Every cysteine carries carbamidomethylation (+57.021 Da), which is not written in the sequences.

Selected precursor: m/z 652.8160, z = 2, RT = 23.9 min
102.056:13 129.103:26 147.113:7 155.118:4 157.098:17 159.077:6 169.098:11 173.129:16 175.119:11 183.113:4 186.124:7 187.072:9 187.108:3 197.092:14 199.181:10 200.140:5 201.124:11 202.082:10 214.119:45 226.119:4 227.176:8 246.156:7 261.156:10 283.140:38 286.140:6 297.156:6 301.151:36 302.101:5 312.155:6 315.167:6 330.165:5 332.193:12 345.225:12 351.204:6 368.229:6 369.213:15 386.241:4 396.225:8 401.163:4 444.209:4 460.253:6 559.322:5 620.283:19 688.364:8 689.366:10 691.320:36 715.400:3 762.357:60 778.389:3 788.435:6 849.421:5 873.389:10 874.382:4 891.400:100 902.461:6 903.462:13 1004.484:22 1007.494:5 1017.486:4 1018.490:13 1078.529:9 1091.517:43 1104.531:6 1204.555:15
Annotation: {"102.056": "immonium E", "173.129": "int. SI-CO", "175.119": "y1", "183.113": "int. SI-H2O", "186.124": "a2", "197.092": "b2-NH3", "201.124": "int. SI", "202.082": "int. NS", "214.119": "b2", "246.156": "y2", "283.140": "b3-H2O", "286.140": "int. DVA", "297.156": "int. NSI-H2O", "301.151": "b3", "312.155": "int. SIE-H2O", "315.167": "int. NSI", "330.165": "int. SIE", "345.225": "y3", "396.225": "b4-H2O", "444.209": "int. NSIE", "460.253": "y4", "620.283": "y5", "691.320": "y6", "762.357": "y7", "873.389": "y8-H2O", "874.382": "y8-NH3", "891.400": "y8", "1004.484": "y9", "1091.517": "y10"}
Top hit: VNSIEAACDVAR (99%)
Modifications: only the fixed ones
Molecular formula: C52H89N17O20S
Monoisotopic mass: 1303.6190 Da
Intensity explained: 67%
Bonds covered: 10 of 11
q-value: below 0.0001
Organism: Photorhabdus laumondii
Precursor neutral mass: 1303.617 Da

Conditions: The biological material was derived from Photorhabdus laumondii. Cleavage enzyme: trypsin. The experiment used Q Exactive as its mass spectrometer.